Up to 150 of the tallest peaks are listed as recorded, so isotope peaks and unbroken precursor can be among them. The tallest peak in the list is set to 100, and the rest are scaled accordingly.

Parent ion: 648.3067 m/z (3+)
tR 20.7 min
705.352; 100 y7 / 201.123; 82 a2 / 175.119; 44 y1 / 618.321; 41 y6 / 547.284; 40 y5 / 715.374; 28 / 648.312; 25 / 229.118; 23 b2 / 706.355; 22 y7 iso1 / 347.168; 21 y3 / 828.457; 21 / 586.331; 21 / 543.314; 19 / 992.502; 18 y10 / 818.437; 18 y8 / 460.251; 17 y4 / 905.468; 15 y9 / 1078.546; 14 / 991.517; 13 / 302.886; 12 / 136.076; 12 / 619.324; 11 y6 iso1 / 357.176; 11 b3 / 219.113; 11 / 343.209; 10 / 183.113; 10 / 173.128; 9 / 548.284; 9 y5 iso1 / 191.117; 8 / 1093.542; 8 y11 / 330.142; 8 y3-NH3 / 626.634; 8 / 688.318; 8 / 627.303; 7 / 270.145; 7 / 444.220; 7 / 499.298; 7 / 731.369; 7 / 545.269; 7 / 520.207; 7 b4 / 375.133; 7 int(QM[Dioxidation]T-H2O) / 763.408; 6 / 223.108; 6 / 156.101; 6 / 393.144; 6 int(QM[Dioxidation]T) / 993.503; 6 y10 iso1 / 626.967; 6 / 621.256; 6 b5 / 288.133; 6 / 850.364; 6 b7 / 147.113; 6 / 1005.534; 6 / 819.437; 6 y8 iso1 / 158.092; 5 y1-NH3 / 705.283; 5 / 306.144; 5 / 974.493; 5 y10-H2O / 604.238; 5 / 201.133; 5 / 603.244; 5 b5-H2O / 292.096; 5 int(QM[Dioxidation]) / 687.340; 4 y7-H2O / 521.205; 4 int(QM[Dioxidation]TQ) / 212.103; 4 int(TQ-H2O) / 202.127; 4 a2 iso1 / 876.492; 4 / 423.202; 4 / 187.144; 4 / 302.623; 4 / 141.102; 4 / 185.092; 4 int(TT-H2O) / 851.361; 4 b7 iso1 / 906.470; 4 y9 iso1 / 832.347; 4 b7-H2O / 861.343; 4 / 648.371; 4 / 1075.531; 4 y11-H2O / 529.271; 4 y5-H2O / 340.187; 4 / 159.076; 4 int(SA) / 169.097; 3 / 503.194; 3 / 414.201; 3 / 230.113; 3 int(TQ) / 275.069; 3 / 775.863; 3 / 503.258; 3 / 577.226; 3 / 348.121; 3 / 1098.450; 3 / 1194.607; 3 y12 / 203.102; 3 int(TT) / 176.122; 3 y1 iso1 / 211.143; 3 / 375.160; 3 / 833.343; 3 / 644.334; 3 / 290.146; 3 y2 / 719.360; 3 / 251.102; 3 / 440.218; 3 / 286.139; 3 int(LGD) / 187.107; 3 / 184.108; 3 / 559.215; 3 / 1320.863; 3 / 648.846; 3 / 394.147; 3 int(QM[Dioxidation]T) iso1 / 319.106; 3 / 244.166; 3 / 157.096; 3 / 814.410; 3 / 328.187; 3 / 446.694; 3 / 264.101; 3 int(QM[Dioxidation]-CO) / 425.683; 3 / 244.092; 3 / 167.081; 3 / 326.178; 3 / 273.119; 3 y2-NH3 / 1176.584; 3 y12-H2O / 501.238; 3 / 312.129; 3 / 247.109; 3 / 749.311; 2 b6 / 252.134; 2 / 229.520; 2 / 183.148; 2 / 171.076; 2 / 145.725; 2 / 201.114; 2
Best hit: DIQM[Dioxidation]TQTTSSLSASLGDR
Certainty: probable
Other candidates: none close
Calculated mass: 1941.8949 Da
Precursor mass error: +1.7 ppm
Explained intensity: 57%
Backbone bonds with an ion: 16 of 17
Measured neutral mass: 1941.898 Da
Order taken from the database: D1-I2

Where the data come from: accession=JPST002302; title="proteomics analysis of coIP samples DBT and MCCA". Sample: Mus musculus. The sample: treatment: IgG control pull-down. Enzyme: trypsin. Acquisition details: instrument Q Exactive, fragmentation HCD.